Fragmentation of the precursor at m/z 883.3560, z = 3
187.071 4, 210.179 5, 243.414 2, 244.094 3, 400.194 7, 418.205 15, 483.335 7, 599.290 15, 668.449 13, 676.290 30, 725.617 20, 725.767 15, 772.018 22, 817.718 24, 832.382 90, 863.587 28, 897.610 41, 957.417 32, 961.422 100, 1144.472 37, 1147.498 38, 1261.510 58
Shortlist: {"GRADQADQDADEDGGGEEGVEEGGER": "highly likely, 90%"}
Chemical formula: C100H154N34O51
Calculated monoisotopic mass: 2647.0502 Da
Error: -1.5 ppm
Matched intensity: 50%
Bonds covered: 7 of 25
Source protein: PUM-HD domain-containing protein (CHLRE_12g528950v5, A0A2K3D4N6)
Species: Chlamydomonas reinhardtii
Neutral mass: 2647.046 Da
Stretches of unproven order: G1-D4, Q5-A6, D7-G15, G16-E17, G19-V20, G23-R26
Assignments: y4 = 418.205, y6 = 676.290, y8 = 832.382, y9 = 961.422, y11 = 1147.498, b4 = 400.194, b6 = 599.290, int AD = 187.071, int DQ = 244.094

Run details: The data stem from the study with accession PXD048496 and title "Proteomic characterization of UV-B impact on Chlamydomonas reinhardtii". The sample was prepared from Chlamydomonas reinhardtii. Sample conditions: material: cells, membrane-enriched pellet; treatment: control (UV-B blocked); time: 16 h; medium: High Salt Medium. The peptides come from proteins digested with trypsin. Source instrument: Q Exactive HF.